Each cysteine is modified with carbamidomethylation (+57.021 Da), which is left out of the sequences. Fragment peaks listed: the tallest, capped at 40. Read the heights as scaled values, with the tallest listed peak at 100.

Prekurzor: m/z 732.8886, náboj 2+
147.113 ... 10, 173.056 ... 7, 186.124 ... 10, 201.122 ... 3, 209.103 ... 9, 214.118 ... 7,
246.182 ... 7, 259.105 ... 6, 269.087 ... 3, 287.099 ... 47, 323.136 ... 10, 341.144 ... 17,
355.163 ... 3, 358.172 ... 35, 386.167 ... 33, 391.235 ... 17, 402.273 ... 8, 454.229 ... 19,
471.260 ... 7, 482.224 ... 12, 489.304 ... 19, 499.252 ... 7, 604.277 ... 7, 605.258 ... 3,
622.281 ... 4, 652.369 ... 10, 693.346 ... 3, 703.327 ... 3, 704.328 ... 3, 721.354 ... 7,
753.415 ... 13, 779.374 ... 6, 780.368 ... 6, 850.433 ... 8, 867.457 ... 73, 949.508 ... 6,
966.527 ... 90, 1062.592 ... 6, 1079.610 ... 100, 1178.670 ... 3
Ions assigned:
mz,ion
147.113,y1
173.056,b2
186.124,internal NV-28
214.118,internal NV
246.182,y2
259.105,a3
269.087,b3-18
287.099,b3
358.172,a4
386.167,b4
402.273,y4
471.260,a5
482.224,b5-17
489.304,y5
499.252,b5
652.369,y6
753.415,y7
850.433,y8-17
867.457,y8
949.508,y9-17
966.527,y9
1062.592,y10-17
1079.610,y10
1178.670,y11
Best match: GDNVLVNTYSGVVK
Chance of being right: 99%
Also possible: nothing close
Modifications: none | Precursor mass error: +0.4 ppm | Matched intensity: 81% | Bonds covered: 11 of 13 | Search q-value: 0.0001

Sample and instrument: The study covers Spodoptera frugiperda and Trichoplusia ni. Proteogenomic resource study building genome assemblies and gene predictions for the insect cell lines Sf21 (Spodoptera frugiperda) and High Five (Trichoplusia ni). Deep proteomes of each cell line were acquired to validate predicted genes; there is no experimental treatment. The sample: strain: High Five; material: cells; extract: tryptic peptides, high pH reversed-phase prefractionated; method: MaxQuant Andromeda peak list, HCD FTMS. Proteolysis: trypsin. Charge deconvolution was applied to those fragments whose charge was readable.